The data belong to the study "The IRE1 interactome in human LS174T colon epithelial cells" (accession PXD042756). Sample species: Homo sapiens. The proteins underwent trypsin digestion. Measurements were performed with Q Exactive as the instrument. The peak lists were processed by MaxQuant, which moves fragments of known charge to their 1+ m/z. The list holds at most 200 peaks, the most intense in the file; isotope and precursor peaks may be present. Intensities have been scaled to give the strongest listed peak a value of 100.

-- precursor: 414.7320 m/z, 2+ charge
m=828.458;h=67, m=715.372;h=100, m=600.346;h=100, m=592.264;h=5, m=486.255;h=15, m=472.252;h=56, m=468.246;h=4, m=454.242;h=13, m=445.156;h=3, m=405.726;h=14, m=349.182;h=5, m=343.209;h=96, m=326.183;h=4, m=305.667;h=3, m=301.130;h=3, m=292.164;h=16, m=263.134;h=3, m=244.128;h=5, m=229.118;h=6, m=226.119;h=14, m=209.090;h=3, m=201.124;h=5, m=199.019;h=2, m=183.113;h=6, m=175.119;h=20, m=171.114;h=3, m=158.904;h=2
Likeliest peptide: LDKEPAR
Match confidence: very strong
Modifications: none | Molecular formula: C35H61N11O12 | Mass error: -0.8 ppm | Backbone bonds with an ion: 5 of 6 | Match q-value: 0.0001 | Neutral mass: 827.449 Da | Specificity: one end was not made by the enzyme
Assigned peaks:
* 715.372 = y6
* 600.346 = y5
* 343.209 = y3
* 828.458 = parent
* 472.252 = y4
* 175.119 = y1
* 486.255 = b4
* 405.726 = parent-18^2+
* 454.242 = y4-18
* 229.118 = b2
* 244.128 = int(DK)
* 201.124 = a2
* 349.182 = y6-18^2+
* 326.183 = y3-17
* 468.246 = b4-18